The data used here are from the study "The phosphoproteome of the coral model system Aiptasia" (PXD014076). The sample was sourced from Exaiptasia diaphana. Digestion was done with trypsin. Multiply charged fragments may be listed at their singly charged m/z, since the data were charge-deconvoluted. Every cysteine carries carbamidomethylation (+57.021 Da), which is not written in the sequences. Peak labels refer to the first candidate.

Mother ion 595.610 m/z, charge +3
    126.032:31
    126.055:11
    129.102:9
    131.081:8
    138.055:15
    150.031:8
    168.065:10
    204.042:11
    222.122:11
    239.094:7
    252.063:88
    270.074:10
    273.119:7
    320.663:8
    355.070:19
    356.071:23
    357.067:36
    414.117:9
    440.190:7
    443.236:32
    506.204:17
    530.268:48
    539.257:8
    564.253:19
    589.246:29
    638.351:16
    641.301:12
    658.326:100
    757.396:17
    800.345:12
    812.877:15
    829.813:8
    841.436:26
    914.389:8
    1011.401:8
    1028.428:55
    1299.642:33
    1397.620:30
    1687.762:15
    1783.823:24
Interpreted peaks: y4 = 443.236; y4++ = 222.122; y5 +S = 530.268; y6 +Q = 658.326; y7 +V = 757.396; b5 = 589.246; b7 +PN = 800.345; b8 +N = 914.389; b9 +N = 1028.428; b10++ +V = 564.253; y6-NH3 = 641.301; y6-H2O++ = 320.663; b9-NH3 = 1011.401; b9-NH3++ = 506.204; int. PNNN = 440.190; int. PNNNV = 539.257
Best candidate: KDESEPNNNVQSPGNR [very likely]
Modified residues: none; Molecular formula: C70H113N25O30; Matched intensity: 45%; Backbone bonds with an ion: 7 of 15; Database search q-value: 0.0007; Neutral mass: 1783.808 Da; Stretches of unproven order: K1-E5, P6-N7, P13-R16